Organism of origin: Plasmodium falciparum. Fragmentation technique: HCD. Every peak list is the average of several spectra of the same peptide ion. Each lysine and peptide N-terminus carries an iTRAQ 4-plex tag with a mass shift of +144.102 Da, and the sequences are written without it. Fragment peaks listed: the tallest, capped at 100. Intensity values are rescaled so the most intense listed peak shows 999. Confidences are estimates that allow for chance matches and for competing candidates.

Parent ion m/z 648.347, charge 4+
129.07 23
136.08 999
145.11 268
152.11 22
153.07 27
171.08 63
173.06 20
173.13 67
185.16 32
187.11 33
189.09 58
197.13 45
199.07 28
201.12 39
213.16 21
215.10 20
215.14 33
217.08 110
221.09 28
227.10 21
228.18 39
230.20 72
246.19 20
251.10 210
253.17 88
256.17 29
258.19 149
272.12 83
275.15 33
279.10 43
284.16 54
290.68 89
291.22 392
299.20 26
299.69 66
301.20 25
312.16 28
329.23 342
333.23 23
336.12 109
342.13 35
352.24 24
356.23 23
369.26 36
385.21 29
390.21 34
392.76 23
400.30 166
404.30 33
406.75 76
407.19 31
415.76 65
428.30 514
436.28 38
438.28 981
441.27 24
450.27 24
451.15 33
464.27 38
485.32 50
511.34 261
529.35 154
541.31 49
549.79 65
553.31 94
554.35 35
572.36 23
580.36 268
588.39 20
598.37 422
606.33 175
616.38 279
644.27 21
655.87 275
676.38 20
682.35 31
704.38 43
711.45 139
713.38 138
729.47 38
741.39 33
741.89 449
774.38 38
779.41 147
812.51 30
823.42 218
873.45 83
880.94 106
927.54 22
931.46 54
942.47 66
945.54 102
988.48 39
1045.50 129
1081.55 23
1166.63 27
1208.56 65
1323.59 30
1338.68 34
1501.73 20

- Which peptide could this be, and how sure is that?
  IAVTSLTDYGDVIRYPEDFK
Posterior probability: 99%

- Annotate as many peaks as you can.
  Imm-Y 136.08 | tag ion 145.11 | TS-H2O internal 171.08 | GD internal 173.06 | VT-CO internal 173.13 | VI-CO internal 185.16 | DV-CO internal 187.11 | TS internal 189.09 | LT-H2O internal 197.13 | TD-H2O internal 199.07 | VT internal 201.12 | VI internal 213.16 | DV internal 215.10 | LT internal 215.14 | TD internal 217.08 | YG internal 221.09 | PE internal 227.10 | a1 230.20 | DY-CO internal 251.10 | b1 258.19 | GDV internal 272.12 | DY internal 279.10 | y1 291.22 | b2 329.23 | DYG internal 336.12 | PED internal 342.13 | VIR internal 369.26 | GDVI internal 385.21 | y5 2+ 390.21 | a3 400.30 | b3 428.30 | y2 438.28 | DYGD internal 451.15 | b4-H2O 511.34 | b4 529.35 | y7 2+ 549.79 | y3 553.31 | a5 588.39 | b5-H2O 598.37 | y8 2+ 606.33 | b5 616.38 | y9 2+ 655.87 | y4 682.35 | y10-H2O 2+ 704.38 | b6-H2O 711.45 | y10 2+ 713.38 | b6 729.47 | y11 2+ 741.89 | y5 779.41 | b7-H2O 812.51 | y12 2+ 823.42 | y13 2+ 880.94 | b8-H2O 927.54 | y14 2+ 931.46 | y6 942.47 | b8 945.54 | y7-NH3 1081.55

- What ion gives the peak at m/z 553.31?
  The m/z 553.31 peak is y3, meaning the last 3 residues (DFK), charge 1+.

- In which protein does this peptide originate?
  Endoplasmic reticulum-resident calcium binding protein (ERC, Q8IIR7), residues 276 to 295.

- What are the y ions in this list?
  y1, y2, y3, y4, y5, y6, y7, y8, y9, y10, y11, y12, y13 and y14.